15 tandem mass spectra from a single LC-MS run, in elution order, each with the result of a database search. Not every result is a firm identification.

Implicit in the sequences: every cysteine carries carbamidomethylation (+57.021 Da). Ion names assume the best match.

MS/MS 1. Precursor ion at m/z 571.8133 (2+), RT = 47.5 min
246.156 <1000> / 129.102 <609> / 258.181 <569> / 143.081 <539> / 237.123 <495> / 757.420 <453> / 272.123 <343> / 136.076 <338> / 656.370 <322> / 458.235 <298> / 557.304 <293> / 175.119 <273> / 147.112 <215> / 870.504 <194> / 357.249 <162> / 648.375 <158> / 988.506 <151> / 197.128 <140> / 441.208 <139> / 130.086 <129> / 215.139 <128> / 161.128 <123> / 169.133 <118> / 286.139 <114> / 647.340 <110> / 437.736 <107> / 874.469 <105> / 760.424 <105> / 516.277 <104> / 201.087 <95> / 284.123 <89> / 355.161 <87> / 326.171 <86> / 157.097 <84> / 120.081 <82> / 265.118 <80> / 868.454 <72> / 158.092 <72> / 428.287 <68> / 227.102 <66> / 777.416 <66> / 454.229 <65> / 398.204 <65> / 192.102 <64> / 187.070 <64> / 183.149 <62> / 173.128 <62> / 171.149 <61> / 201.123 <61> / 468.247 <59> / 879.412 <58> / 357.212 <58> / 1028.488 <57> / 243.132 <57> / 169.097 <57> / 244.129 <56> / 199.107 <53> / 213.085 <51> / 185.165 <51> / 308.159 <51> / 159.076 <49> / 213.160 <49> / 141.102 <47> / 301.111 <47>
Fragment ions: 175.119 -> y1 +R, 246.156 -> y2 +A, 458.235 -> y4 +PD, 557.304 -> y5 +V, 656.370 -> y6 +V, 757.420 -> y7 +T, 870.504 -> y8 +L, 143.081 -> b2 +AA, 272.123 -> b3 +E, 158.092 -> y1-NH3, 441.208 -> y4-NH3, 468.247 -> b5-H2O, 244.129 -> a3, 159.076 -> DA-CO internal, 169.133 -> VP-CO internal, 173.128 -> TV-CO internal, 187.070 -> DA internal, 197.128 -> VP internal, 201.087 -> AE internal, 201.123 -> TV internal, 213.085 -> PD internal, 215.139 -> LT internal, 243.132 -> EL internal, 284.123 -> PDA internal
Match: AAELTVVPDAR isolated at M+1 [near certain, 99%]
Modified residues: none

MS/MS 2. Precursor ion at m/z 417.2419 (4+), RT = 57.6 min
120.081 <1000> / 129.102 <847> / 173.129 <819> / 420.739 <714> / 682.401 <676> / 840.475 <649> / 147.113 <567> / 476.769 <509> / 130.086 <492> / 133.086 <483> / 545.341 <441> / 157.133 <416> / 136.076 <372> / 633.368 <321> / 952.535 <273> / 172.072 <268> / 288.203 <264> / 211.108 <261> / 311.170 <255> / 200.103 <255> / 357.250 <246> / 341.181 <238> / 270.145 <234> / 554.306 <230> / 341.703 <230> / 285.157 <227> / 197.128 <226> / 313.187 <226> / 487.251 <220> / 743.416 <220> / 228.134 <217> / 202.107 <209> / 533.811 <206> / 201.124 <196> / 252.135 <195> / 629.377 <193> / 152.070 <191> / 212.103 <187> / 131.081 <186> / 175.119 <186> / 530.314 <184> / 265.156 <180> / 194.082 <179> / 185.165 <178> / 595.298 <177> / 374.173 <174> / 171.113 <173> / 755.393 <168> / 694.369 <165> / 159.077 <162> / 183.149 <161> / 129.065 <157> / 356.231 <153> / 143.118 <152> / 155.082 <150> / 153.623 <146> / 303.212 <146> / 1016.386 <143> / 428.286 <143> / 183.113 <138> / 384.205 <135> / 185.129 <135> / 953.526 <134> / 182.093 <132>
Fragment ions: 147.113 -> y1 +K, 303.212 -> y2 +R, 545.341 -> y4 +EI, 682.401 -> y5 +H, 341.703 -> y5^2, 228.134 -> y5^3, 952.535 -> y8 +GNV, 476.769 -> y8^2, 201.124 -> b2 +LS, 487.251 -> b5 +SAQ, 129.102 -> y1-H2O, 130.086 -> y1-NH3, 183.113 -> b2-H2O, 270.145 -> b3-H2O, 341.181 -> b4-H2O, 173.129 -> a2, 285.157 -> LGN internal, 313.187 -> AQI internal
Match: LSSAQILGNVHEIRK isolated at M+1 [near certain, 99%]
Modified residues: none

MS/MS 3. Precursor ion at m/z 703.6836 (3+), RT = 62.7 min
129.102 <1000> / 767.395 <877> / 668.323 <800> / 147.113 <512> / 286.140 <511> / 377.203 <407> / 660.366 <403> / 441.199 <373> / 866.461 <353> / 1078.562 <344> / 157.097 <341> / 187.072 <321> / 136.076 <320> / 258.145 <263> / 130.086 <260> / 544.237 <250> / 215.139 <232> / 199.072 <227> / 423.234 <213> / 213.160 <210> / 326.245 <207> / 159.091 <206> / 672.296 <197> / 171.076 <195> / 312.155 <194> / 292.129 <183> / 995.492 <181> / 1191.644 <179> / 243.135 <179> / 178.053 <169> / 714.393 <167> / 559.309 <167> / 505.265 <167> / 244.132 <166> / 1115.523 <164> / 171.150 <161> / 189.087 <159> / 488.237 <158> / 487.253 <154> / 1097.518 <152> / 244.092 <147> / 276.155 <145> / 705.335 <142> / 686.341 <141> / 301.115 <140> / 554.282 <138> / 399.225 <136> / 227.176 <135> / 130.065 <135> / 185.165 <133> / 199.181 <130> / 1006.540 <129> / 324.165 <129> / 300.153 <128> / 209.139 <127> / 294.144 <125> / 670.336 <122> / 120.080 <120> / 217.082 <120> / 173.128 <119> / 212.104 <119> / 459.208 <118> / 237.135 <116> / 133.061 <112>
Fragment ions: 147.113 -> y1 +K, 276.155 -> y2 +E, 377.203 -> y3 +T, 505.265 -> y4 +Q, 668.323 -> y5 +Y, 767.395 -> y6 +V, 866.461 -> y7 +V, 705.335 -> y12^2, 217.082 -> b2 +ES, 459.208 -> b4 +IE, 1115.523 -> b10, 129.102 -> y1-H2O, 130.086 -> y1-NH3, 258.145 -> y2-H2O, 487.253 -> y4-H2O, 488.237 -> y4-NH3, 244.132 -> y4-H2O^2, 199.072 -> b2-H2O, 312.155 -> b3-H2O, 441.199 -> b4-H2O, 554.282 -> b5-H2O, 1097.518 -> b10-H2O, 189.087 -> a2, 187.072 -> N(deam)A internal, 215.139 -> IE-CO internal, 243.135 -> IE internal, 244.092 -> DQ internal, 292.129 -> YQ internal, 301.115 -> NN(deam)A internal, 136.076 -> Imm-Y
Match: ESIEIKNN(deam)ADQVVYQTEK [toss-up, 55%] / ESIEIKN(deam)NADQVVYQTEK [toss-up, 40%]

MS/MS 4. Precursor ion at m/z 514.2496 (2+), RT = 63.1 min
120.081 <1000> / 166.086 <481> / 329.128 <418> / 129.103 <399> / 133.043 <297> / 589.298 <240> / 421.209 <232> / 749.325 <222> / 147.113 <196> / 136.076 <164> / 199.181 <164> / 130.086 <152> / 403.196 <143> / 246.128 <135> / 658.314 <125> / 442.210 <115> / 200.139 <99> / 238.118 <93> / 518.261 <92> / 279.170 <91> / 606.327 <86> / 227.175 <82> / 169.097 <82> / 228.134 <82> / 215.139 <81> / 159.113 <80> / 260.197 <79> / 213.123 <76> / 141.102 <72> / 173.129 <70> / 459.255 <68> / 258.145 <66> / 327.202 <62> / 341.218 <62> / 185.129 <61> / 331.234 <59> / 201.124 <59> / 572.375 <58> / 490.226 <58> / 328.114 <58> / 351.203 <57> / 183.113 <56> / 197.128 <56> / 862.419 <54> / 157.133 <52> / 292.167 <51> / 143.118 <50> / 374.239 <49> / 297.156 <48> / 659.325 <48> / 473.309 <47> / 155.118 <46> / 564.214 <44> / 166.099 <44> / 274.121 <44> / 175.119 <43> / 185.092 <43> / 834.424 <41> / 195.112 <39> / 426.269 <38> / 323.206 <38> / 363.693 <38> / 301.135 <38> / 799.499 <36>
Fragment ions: 166.086 -> y1 +F, 279.170 -> y2 +I, 292.167 -> b2 +KY, 421.209 -> b3 +E, 518.261 -> b4 +P, 589.298 -> b5 +A, 749.325 -> b6 +C, 862.419 -> b7 +I, 403.196 -> b3-H2O, 329.128 -> PAC internal, 442.210 -> PACI internal, 120.081 -> Imm-F, 133.043 -> Imm-C(cam), 136.076 -> Imm-Y
Match: KYEPACIF [near certain, 99%]
Modified residues: only the fixed ones | Mass error: +0.2 ppm

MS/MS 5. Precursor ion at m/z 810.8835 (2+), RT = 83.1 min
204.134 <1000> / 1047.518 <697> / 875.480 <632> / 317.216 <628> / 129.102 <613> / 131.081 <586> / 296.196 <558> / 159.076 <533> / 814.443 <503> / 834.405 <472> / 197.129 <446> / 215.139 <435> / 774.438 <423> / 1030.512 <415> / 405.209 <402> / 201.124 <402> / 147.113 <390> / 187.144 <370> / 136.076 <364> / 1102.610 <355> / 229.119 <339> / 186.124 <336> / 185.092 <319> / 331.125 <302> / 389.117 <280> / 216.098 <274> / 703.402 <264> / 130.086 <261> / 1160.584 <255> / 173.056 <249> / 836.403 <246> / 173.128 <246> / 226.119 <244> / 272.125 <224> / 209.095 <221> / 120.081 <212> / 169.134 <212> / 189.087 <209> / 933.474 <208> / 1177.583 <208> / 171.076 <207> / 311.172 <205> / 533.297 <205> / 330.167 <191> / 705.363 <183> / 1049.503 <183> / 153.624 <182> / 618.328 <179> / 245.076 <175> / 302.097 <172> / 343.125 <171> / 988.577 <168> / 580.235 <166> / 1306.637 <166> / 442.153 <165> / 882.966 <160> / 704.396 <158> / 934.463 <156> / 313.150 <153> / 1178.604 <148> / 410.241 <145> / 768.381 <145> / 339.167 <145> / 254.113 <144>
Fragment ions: 147.113 -> y1 +K, 204.134 -> y2 +G, 317.216 -> y3 +I, 705.363 -> y6 +CDL, 834.405 -> y7 +E, 933.474 -> y8 +V, 1047.518 -> y9 +N, 159.076 -> b2 +SA, 216.098 -> b3 +G, 331.125 -> b4 +D, 129.102 -> y1-H2O, 130.086 -> y1-NH3, 186.124 -> y2-H2O, 442.153 -> b5-H2O, 131.081 -> a2, 302.097 -> GDE internal
Match: SAGDEINVECDLIGK isolated at M+1 [near certain, 99%]
Modified residues: only the fixed ones

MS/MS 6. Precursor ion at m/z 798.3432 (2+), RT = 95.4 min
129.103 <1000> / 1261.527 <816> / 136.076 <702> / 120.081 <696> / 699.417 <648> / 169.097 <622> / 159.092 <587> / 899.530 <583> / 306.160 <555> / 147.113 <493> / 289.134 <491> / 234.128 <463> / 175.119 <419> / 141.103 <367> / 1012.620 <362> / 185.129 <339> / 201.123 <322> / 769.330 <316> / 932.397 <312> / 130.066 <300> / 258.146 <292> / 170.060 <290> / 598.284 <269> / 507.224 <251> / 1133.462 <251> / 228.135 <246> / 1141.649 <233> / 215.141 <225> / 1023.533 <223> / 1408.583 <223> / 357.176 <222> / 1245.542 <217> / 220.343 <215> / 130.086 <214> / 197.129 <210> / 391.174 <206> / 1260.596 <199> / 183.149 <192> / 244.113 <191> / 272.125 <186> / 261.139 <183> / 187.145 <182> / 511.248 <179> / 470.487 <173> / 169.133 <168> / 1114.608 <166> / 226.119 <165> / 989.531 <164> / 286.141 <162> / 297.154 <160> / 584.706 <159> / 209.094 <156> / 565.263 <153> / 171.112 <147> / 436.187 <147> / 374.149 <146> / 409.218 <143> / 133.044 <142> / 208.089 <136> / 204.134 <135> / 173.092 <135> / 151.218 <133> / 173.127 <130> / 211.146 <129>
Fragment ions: 175.119 -> y1 +R, 409.218 -> y3 +FS, 769.330 -> y6 +ACE, 932.397 -> y7 +Y, 1133.462 -> y9 +SN, 1261.527 -> y11 +GA, 1408.583 -> y12 +F, 391.174 -> b3 +WFG, 306.160 -> a2, 120.081 -> Imm-F, 133.044 -> Imm-C(cam), 136.076 -> Imm-Y, 159.092 -> Imm-W
Match: WFGASNYACEFSR isolated at M+1 [near certain, 99%]
Modified residues: only the fixed ones

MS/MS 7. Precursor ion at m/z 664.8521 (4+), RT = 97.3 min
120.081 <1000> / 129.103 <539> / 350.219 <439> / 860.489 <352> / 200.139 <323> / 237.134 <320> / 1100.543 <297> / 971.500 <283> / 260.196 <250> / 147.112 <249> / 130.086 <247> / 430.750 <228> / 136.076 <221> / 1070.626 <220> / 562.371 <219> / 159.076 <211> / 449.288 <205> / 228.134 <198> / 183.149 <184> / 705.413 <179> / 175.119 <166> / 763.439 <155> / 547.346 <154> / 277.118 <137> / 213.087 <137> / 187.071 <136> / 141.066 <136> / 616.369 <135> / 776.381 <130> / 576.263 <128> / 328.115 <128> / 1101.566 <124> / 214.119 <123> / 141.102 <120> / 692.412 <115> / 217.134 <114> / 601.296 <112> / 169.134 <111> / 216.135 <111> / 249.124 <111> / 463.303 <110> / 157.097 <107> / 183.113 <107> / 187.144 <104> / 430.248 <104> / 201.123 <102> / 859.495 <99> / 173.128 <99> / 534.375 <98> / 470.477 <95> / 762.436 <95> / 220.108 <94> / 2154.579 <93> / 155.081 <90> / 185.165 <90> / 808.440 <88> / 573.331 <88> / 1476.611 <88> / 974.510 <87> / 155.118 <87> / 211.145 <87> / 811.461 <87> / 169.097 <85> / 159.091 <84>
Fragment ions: 147.112 -> y1 +K, 260.196 -> y2 +L, 547.346 -> y5 +SVT, 705.413 -> y7 +SA, 762.436 -> y8 +G, 859.495 -> y9 +P, 430.248 -> y9^2, 237.134 -> b2 +VH, 350.219 -> b3 +L, 449.288 -> b4 +V, 562.371 -> b5 +L, 129.103 -> y1-H2O, 130.086 -> y1-NH3, 1101.566 -> b10-H2O, 534.375 -> a5, 328.115 -> PDD internal, 463.303 -> HLVL internal, 120.081 -> Imm-F, 430.750 -> y9^2 13C, 763.439 -> y8 13C
Match: VHLVLPDDTEFVKDTSPGSASVTLK isolated at M+1 [very likely, 90%]
Modified residues: none

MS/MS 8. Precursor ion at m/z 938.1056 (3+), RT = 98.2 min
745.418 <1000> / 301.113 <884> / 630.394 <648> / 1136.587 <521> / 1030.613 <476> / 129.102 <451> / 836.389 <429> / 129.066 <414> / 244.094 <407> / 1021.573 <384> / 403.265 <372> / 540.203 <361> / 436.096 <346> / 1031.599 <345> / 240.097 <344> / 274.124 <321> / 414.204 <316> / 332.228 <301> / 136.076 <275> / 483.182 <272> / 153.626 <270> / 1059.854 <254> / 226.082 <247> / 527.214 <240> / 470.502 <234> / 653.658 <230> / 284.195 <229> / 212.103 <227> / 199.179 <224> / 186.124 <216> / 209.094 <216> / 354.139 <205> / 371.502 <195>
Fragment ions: 332.228 -> y3 +GKK, 403.265 -> y4 +A, 630.394 -> y6 +NL, 745.418 -> y7 +N(deam), 1021.573 -> y9 +YL, 1136.587 -> y10 +D, 129.102 -> y1-H2O, 240.097 -> b2-H2O, 354.139 -> b3-H2O, 483.182 -> b4-H2O, 540.203 -> b5-H2O, 284.195 -> GLI internal, 301.113 -> NEG internal, 436.096 -> CCD internal, 136.076 -> Imm-Y
Match: EQNEGLIICCDSGSIDYLN(deam)NLAGKK [very likely, 85%]
Modified residues: deamidation on N19 | Mass error: -3.7 ppm

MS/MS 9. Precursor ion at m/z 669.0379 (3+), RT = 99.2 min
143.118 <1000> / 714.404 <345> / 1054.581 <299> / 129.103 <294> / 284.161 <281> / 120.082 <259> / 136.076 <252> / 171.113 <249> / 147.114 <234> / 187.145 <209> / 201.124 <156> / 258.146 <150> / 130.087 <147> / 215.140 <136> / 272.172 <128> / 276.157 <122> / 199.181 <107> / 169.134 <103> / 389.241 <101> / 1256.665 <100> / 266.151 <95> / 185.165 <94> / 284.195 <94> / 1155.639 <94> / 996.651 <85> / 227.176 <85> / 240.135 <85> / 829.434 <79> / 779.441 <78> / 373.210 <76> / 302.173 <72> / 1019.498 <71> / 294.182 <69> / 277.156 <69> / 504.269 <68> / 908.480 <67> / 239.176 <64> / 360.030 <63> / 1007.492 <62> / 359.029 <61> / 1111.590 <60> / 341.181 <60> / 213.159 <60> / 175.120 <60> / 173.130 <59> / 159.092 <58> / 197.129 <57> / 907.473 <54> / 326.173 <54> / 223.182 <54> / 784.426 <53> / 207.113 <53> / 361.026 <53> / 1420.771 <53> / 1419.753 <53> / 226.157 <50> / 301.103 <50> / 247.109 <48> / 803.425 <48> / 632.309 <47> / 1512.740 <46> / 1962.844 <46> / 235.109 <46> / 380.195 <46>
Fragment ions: 147.114 -> y1 +K, 276.157 -> y2 +E, 389.241 -> y3 +I, 504.269 -> y4 +D, 714.404 -> y6 +PI, 829.434 -> y7 +D, 1054.581 -> y9 +PK, 1155.639 -> y10 +T, 1256.665 -> y11 +T, 1419.753 -> y12 +Y, 171.113 -> b2 +GI, 284.195 -> b3 +L, 129.103 -> y1-H2O, 130.087 -> y1-NH3, 258.146 -> y2-H2O, 143.118 -> a2, 173.130 -> LS-CO internal, 187.145 -> TI-CO internal, 197.129 -> TI-H2O internal, 199.181 -> IL-CO internal, 201.124 -> LS internal, 215.140 -> TI internal, 226.157 -> PK internal, 227.176 -> IL internal, 277.156 -> IY internal, 284.161 -> LST-H2O internal, 302.173 -> LST internal, 326.173 -> DPI internal, 341.181 -> PKD internal, 136.076 -> Imm-Y
Match: GILSTIYTTPKDPIDIEK isolated at M+1 [near certain, 99%]
Modified residues: none

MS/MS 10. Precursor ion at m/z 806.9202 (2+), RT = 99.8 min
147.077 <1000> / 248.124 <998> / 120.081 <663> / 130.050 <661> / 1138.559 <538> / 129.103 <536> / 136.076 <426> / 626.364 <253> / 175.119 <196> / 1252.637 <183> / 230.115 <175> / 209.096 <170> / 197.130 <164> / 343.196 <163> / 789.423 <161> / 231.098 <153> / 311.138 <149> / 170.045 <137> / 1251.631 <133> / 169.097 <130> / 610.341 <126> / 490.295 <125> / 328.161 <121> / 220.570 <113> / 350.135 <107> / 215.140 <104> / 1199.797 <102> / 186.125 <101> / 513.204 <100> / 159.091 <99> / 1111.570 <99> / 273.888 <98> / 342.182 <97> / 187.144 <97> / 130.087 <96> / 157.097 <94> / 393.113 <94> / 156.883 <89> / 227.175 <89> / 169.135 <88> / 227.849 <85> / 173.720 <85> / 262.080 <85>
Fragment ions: 147.077 -> y1 +Q, 248.124 -> y2 +T, 186.125 -> b2 +GK, 626.364 -> b6, 789.423 -> b7 +Y, 1138.559 -> b10 +FSD, 1251.631 -> b11 +I, 130.050 -> y1-NH3, 230.115 -> y2-H2O, 231.098 -> y2-NH3, 343.196 -> y3-H2O, 169.097 -> b2-NH3, 187.144 -> LT-CO internal, 197.130 -> LT-H2O internal, 215.140 -> LT internal, 227.175 -> IL internal, 311.138 -> YF internal, 328.161 -> NNV internal, 350.135 -> FSD internal, 120.081 -> Imm-F, 136.076 -> Imm-Y, 1252.637 -> b11 13C
Match: GKINNVYFSDILTQ isolated at M+1 [near certain, 99%]
Modified residues: none

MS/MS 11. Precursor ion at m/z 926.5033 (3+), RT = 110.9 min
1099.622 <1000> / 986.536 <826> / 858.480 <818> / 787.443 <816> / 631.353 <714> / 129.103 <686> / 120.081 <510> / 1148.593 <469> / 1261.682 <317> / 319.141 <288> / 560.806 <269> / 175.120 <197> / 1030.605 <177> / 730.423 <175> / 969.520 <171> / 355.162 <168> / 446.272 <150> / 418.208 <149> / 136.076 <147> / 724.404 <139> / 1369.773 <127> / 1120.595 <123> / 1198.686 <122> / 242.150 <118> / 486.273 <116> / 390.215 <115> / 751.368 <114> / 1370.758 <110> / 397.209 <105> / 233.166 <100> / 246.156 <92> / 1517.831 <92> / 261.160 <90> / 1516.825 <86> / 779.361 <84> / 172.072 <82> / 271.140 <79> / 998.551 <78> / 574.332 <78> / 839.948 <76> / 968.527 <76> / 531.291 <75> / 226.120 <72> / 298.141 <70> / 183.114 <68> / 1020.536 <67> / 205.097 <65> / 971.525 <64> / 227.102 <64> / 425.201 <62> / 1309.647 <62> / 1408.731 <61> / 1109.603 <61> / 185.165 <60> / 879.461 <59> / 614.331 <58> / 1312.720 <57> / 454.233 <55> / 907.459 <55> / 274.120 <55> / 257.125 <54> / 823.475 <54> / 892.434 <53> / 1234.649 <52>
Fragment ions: 175.120 -> y1 +R, 246.156 -> y2 +A, 446.272 -> y4 +SL, 574.332 -> y5 +Q, 631.353 -> y6 +G, 730.423 -> y7 +V, 787.443 -> y8 +G, 858.480 -> y9 +A, 986.536 -> y10 +Q, 1099.622 -> y11 +I, 1198.686 -> y12 +V, 1312.720 -> y13 +N, 1369.773 -> y14 +G, 1516.825 -> y15 +F, 242.150 -> b3 +AGI, 724.404 -> b7, 823.475 -> b8 +V, 1148.593 -> b11 +D(-h2o)EV, 1261.682 -> b12 +I, 1408.731 -> b13 +F, 839.948 -> b16^2 +GNV, 614.331 -> y6-NH3, 968.527 -> y10-H2O, 969.520 -> y10-NH3, 1120.595 -> a11, 172.072 -> GN internal, 205.097 -> FG internal, 227.102 -> PE internal, 233.166 -> IF-CO internal, 257.125 -> QAG internal, 261.160 -> IF internal, 271.140 -> GNV internal, 319.141 -> FGN internal, 355.162 -> PEQ internal, 418.208 -> FGNV internal, 425.201 -> VD(-h2o)EV internal, 454.233 -> PEQV internal, 120.081 -> Imm-F, 1517.831 -> y15 13C
Match: AGIKPEQVD(-h2o)EVIFGNVIQAGVGQSLAR [likely, 75%] / AGIKPEQVDE(-h2o)VIFGNVIQAGVGQSLAR [long shot, 10%]

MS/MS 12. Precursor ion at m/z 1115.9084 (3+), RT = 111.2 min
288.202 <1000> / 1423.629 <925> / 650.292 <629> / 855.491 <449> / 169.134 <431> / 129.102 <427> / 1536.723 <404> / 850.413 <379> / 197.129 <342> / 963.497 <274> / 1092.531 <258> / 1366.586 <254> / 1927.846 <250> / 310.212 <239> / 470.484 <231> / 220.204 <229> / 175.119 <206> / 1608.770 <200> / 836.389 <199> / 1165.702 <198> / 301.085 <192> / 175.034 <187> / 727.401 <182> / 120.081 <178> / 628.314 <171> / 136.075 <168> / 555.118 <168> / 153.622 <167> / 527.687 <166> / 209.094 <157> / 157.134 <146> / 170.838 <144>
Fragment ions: 175.119 -> y1 +R, 288.202 -> y2 +I, 650.292 -> y5 +SCD, 850.413 -> y7 +SL, 963.497 -> y8 +L, 1092.531 -> y9 +E, 1366.586 -> y12 +GGC, 1423.629 -> y13 +G, 1536.723 -> y14 +L, 727.401 -> b6, 855.491 -> b7 +K, 169.134 -> PV-CO internal, 197.129 -> PV internal, 310.212 -> PVI internal, 120.081 -> Imm-F
Match: KLENLEKPVIAAIN(deam)GFALGGGCELSLSCDIR [very likely, 85%]
Modified residues: deamidation on N14 | Mass error: -2.2 ppm

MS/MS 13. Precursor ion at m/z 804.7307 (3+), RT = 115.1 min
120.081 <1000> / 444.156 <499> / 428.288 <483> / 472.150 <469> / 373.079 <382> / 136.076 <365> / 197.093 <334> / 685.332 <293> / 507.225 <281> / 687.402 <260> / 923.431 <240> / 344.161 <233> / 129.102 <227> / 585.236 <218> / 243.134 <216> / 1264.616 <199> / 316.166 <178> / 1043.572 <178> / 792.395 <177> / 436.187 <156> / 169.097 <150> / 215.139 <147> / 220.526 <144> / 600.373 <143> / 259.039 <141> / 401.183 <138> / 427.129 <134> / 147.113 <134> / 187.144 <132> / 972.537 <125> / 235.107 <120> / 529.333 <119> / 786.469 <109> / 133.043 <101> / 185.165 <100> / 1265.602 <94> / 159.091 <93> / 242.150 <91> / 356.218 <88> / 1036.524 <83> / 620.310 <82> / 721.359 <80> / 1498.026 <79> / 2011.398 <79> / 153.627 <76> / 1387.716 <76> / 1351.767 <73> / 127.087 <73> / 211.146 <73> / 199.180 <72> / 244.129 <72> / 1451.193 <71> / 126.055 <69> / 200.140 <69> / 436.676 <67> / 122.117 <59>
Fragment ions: 147.113 -> y1 +K, 428.288 -> y4 +PLA, 529.333 -> y5 +T, 600.373 -> y6 +A, 687.402 -> y7 +S, 786.469 -> y8 +V, 972.537 -> y10 +DA, 1043.572 -> y11 +A, 129.102 -> y1-H2O, 200.140 -> y2-H2O, 373.079 -> b3-NH3, 472.150 -> b4-NH3, 585.236 -> b5-NH3, 133.043 -> a1, 136.076 -> Imm-Y
Match: CDNVILVN(deam)GYGYADAVSATPLAK [likely, 80%] / CDN(deam)VILVNGYGYADAVSATPLAK [long shot, 5%]

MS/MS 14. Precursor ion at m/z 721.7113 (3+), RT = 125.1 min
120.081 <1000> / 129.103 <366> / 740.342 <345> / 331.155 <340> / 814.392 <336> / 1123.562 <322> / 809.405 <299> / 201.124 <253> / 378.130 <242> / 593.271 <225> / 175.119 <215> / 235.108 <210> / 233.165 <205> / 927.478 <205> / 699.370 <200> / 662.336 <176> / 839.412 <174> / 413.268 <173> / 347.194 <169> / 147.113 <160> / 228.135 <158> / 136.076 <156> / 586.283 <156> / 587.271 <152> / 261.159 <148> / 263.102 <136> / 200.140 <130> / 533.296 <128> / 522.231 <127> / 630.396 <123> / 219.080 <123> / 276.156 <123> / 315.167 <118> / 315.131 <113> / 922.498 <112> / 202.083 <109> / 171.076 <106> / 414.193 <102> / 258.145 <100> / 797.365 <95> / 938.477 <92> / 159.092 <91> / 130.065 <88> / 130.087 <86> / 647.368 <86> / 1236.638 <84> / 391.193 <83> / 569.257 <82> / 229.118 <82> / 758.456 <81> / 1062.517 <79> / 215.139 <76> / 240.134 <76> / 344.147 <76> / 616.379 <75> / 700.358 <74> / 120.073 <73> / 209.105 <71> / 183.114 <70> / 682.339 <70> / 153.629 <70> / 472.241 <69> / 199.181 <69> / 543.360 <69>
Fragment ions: 147.113 -> y1 +K, 276.156 -> y2 +E, 347.194 -> y3 +A, 533.296 -> y5 +SV, 662.336 -> y6 +E, 809.405 -> y7 +F, 922.498 -> y8 +L, 1123.562 -> y10 +SN, 1236.638 -> y11 +I, 229.118 -> b2 +DI, 472.241 -> b4 +KN(deam), 587.271 -> b5 +D, 700.358 -> b6 +I, 814.392 -> b7 +N, 927.478 -> b8 +I, 129.103 -> y1-H2O, 130.087 -> y1-NH3, 258.145 -> y2-H2O, 569.257 -> b5-H2O, 682.339 -> b6-H2O, 797.365 -> b7-NH3, 201.124 -> a2, 200.140 -> IN-CO internal, 202.083 -> SN internal, 228.135 -> IN internal, 233.165 -> LF-CO internal, 261.159 -> LF internal, 315.167 -> ISN internal, 344.147 -> N(deam)DI internal, 120.081 -> Imm-F
Match: DIKN(deam)DINIISNLFESVAEK [very likely, 90%] / DIKNDIN(deam)IISNLFESVAEK [long shot, 10%]
Modified residues: deamidation on N4 | Mass error: +0.6 ppm

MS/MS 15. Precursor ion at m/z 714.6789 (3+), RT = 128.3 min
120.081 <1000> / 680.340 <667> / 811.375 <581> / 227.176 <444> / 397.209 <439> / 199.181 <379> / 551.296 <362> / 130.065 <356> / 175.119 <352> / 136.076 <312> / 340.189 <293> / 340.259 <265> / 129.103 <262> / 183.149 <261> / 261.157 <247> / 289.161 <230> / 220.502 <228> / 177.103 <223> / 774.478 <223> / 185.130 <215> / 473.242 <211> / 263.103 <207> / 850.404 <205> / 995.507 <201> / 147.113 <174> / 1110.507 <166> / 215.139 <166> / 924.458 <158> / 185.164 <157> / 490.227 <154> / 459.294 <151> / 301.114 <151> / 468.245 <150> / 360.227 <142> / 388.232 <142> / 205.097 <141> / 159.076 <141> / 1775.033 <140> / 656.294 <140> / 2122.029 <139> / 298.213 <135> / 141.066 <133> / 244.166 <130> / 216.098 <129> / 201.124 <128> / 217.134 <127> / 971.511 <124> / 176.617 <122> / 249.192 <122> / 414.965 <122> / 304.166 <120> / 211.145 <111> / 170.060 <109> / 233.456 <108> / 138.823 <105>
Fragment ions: 175.119 -> y1 +R, 289.161 -> y2 +N, 388.232 -> y3 +V, 551.296 -> y4 +Y, 680.340 -> y5 +E, 811.375 -> y6 +M, 924.458 -> y7 +L, 995.507 -> y8 +A, 1110.507 -> y9 +D, 656.294 -> b6-H2O, 201.124 -> a2, 473.242 -> PLFD internal, 120.081 -> Imm-F, 136.076 -> Imm-Y
Match: LDQSETPLFDALMEYVNR isolated at M+1 [near certain, 99%]
Modified residues: none

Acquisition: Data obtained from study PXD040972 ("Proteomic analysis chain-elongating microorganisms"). Conditions of this sample: organism: Clostridium kluyveri-dominated enrichment culture; material: cell pellet; medium: mineral medium. The peptides result from digestion with trypsin. Instrument used: Q Exactive. Fragmentation used: HCD.